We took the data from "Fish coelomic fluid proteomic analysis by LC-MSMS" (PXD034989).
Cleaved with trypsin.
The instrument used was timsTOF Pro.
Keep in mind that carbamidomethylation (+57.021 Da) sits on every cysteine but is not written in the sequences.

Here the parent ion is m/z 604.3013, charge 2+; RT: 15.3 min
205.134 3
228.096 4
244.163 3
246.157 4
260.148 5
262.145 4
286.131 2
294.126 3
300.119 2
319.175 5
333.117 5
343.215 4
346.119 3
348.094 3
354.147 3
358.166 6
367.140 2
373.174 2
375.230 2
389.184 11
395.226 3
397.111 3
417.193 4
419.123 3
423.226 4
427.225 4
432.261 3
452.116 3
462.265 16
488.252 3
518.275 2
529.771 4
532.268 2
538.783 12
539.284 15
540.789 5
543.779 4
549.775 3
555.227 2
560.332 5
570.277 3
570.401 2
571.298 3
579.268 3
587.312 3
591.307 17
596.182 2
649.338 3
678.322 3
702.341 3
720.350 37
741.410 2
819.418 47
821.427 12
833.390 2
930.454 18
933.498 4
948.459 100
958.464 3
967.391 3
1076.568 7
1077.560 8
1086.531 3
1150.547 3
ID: MKEVEESISR, 99%
Modified residues: none
Elemental formula: C49H86N14O19S
Precursor error: -2.8 ppm
Share of listed intensity explained: 63%
Residues the ladder does not order: I8-R10
Assignments: 948.459 = y8+, 819.418 = y7+, 720.350 = y6+, 930.454 = y8-H2O+, 591.307 = y5+, 462.265 = y4+, 539.284 = y9++ M+1, 538.783 = y9++, 389.184 = b3+, 1076.568 = y9+, 417.193 = b7++, 529.771 = y9-H2O++, 702.341 = y6-H2O+, 488.252 = b4+, 375.230 = y3+